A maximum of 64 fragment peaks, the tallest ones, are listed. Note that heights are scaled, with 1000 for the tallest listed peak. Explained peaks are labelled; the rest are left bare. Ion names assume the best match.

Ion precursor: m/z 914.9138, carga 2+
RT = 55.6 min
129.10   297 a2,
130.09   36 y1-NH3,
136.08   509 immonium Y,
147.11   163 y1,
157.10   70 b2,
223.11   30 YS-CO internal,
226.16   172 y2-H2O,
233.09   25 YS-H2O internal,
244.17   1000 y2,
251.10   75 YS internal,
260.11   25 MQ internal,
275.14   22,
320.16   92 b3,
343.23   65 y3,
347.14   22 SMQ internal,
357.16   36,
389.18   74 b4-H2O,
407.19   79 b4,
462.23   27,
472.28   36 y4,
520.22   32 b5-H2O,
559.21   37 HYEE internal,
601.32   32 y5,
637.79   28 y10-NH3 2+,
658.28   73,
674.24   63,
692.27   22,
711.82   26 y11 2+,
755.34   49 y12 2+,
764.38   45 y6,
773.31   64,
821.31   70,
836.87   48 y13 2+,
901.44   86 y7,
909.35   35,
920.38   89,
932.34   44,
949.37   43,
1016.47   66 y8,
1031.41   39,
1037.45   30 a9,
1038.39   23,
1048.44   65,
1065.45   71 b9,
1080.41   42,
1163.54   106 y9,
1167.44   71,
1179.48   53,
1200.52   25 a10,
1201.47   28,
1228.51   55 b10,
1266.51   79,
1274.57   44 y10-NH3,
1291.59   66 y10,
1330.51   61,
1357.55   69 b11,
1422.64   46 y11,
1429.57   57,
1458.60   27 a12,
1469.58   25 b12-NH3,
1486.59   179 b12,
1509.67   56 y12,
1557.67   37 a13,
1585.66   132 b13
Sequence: GVYSMQFDHYEEVPK - 0.99
Modifications: none | Calculated mass: 1827.8138 Da | Precursor error: -0.4 ppm | Intensity explained: 79% | Cleavages seen: 13 of 14 | Measured neutral mass: 1827.813 Da

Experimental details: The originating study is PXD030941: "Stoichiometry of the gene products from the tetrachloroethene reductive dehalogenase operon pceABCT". Material from Dehalobacter restrictus was analysed. Digested with trypsin. Fragment spectra were generated by HCD and measured on Orbitrap Exploris 480.